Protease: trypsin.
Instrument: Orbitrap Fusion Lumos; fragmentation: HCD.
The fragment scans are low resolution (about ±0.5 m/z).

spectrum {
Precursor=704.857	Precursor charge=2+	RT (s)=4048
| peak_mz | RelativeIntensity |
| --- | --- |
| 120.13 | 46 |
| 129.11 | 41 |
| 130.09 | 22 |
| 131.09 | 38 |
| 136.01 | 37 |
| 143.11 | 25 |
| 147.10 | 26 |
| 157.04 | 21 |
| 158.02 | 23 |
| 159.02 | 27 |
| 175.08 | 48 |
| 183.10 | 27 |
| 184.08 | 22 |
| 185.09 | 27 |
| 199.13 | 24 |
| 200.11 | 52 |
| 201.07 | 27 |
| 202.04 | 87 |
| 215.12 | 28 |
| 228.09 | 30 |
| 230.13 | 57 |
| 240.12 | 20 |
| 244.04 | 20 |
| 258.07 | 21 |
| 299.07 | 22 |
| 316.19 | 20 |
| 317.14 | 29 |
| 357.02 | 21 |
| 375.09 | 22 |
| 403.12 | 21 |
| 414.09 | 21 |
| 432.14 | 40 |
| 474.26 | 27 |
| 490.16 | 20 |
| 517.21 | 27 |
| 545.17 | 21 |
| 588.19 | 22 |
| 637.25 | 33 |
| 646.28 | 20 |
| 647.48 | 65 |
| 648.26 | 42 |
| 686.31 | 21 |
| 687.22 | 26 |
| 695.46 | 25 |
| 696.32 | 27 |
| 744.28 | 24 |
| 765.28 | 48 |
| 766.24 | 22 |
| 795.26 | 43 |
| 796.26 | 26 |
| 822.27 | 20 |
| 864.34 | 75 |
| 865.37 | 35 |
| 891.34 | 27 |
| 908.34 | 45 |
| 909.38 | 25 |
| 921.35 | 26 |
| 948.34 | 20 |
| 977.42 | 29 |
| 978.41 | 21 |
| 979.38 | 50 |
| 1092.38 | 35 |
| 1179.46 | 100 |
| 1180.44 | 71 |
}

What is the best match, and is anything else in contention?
{"[+57.0215]-TASDIVQYALDR": "85%", "something unlisted": "15%"}

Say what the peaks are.
1179.46 is y(10), 202.04 is a(2), 864.34 is y(7), 1180.44 is y(10) 13C, 230.13 is b(2), 765.28 is y(6), 175.08 is y(1), 432.14 is b(4), 131.09 is a(1), 136.01 is Y immonium, 1092.38 is y(9), 865.37 is y(7) 13C, 637.25 is y(5), 317.14 is b(3), 977.42 is y(8), 474.26 is y(4), 517.21 is a(5), 159.02 is b(1), 744.28 is a(7), 158.02 is y(1)-NH3, 766.24 is y(6) 13C, 299.07 is b(3)-H2O, 157.04 is y(1)-H2O, 978.41 is y(8) 13C, 414.09 is b(4)-H2O, 545.17 is b(5), 403.12 is y(3)

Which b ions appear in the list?
b1, b2, b3, b4 and b5.

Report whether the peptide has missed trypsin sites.
No missed sites.

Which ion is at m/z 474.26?
The peak at m/z 474.26 comes from y(4), that is, the last 4 residues (ALDR), charge 1+.

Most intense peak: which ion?
It is y(10) at m/z 1179.46: the last 10 residues (SDIVQYALDR), charge 1+.